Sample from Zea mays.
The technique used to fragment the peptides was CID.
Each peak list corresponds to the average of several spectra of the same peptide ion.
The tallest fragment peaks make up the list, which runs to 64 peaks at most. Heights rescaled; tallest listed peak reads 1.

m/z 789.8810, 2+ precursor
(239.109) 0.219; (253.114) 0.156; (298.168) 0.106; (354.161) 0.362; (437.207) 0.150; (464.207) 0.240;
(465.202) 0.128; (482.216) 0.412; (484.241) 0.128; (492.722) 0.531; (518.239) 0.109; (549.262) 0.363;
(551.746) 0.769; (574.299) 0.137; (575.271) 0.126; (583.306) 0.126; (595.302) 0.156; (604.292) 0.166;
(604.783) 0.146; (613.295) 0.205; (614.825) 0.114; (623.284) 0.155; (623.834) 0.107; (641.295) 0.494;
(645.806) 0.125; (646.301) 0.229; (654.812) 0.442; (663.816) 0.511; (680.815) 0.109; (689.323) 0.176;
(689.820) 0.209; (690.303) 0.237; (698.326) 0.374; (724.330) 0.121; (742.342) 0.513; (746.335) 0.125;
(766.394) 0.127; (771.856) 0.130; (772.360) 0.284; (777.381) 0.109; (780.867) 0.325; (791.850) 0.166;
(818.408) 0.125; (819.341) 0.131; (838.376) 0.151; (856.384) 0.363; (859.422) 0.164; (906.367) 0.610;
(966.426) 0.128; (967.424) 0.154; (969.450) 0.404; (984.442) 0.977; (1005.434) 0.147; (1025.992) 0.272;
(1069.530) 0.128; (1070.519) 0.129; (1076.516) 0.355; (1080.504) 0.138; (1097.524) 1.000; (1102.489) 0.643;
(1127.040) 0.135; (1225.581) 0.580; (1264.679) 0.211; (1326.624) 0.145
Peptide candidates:
1. HTPGTFTNQLQTSF (99%)
Elemental formula: C70H103N19O23 | Theoretical neutral mass: 1577.7474 Da | Intensity explained: 59% | Bonds covered: 8 of 13
Explained peaks:
  253.114 y(2)
  354.161 y(3)
  482.216 y(4)
  595.302 y(5)
  239.109 b(2)
  641.295 b(6)
  742.342 b(7)
  856.384 b(8)
  984.442 b(9)
  492.722 b(9) 2+
  1097.524 b(10)
  549.262 b(10) 2+
  1225.581 b(11)
  613.295 b(11) 2+
  1326.624 b(12)
  663.816 b(12) 2+
  464.207 y(4)-H2O
  623.284 b(6)-H2O
  724.330 b(7)-H2O
  838.376 b(8)-H2O
  966.426 b(9)-H2O
  967.424 b(9)-NH3
  1080.504 b(10)-NH3
  604.292 b(11)-H2O 2+
  604.783 b(11)-NH3 2+
  654.812 b(12)-H2O 2+
  698.326 b(13)-H2O 2+
  1069.530 a(10)
  780.867 prec-H2O 2+
  484.241 int. NQLQ
  465.202 y(4)-H2O isotope
  1070.519 a(10) isotope